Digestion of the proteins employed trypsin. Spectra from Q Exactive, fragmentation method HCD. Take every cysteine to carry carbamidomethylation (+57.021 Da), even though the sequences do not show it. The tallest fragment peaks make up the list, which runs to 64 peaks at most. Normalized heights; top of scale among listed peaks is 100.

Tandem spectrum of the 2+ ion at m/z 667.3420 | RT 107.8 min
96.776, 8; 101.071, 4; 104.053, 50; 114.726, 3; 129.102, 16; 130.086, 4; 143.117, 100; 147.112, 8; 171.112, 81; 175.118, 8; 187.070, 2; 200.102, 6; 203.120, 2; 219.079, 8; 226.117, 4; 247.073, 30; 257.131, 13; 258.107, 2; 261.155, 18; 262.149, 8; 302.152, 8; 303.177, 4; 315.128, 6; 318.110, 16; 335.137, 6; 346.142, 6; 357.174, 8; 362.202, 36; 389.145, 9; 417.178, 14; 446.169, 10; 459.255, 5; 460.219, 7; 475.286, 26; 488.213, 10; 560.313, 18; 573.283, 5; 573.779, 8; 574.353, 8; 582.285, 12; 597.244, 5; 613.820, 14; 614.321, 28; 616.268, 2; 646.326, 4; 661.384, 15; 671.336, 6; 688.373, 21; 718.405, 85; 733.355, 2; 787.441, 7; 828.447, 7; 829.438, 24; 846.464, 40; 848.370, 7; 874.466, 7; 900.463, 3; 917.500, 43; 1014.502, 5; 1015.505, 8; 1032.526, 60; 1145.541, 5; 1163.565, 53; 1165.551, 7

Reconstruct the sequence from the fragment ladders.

The precursor ion (m/z 667.3420, charge 2+) has a neutral mass of 1332.669 Da.

The y-ion series, read from the C-terminus, with a start of 19.018 (water plus a proton):
y1 147.112: +128.094 = K
y2 261.155: +114.043 = N
y3 362.202: +101.047 = T
y4 475.286: +113.084 = L/I
y5 574.353: +99.067 = V
y6 661.384: +87.031 = S
y7 718.405: +57.021 = G
y8 846.464: +128.059 = Q
y9 917.500: +71.036 = A
y10 1032.526: +115.026 = D
y11 1163.565: +131.039 = M
Remainder from the last y ion to MH+: 170.11 = a gap that could be A + V, or G + L/I

Take a proton (1.007) as the start and read the b series from the N-terminus:
b2 171.112: +170.105 = a gap that could be A + V, or G + L/I
b3 302.152: +131.040 = M
b4 417.178: +115.026 = D
b5 488.213: +71.035 = A
b6 616.268: +128.055 = Q

So far the sequence reads [gap 170.105]MDAQGSVLTNK, with masses in place of the unread parts. L is written for L/I.

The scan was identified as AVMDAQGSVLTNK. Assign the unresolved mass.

AV accounts for the 170.105 gap (calc. 170.106).
Total: 1332.671 Da calculated, 1332.669 Da from the precursor.

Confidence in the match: confident, 99%
Ion assignments:
143.117	a2
718.405	y7
171.112	b2
1032.526	y10
1163.565	y11
104.053	imm M
917.500	y9
846.464	y8
362.202	y3
247.073	internal MD
475.286	y4
829.438	y8-NH3
261.155	y2
318.110	internal MDA
129.102	y1-H2O
661.384	y6
417.178	b4
582.285	y11^2
446.169	internal MDAQ
488.213	b5
574.353	y5
147.112	y1
302.152	b3
1015.505	y10-NH3
219.079	internal MD-CO
573.779	y11-NH3^2
828.447	y8-H2O
460.219	a5
200.102	internal AQ
346.142	internal VMD
315.128	internal DAQ
573.283	y11-H2O^2
459.255	y9^2
130.086	y1-NH3
101.071	imm Q
616.268	b6
187.070	internal DA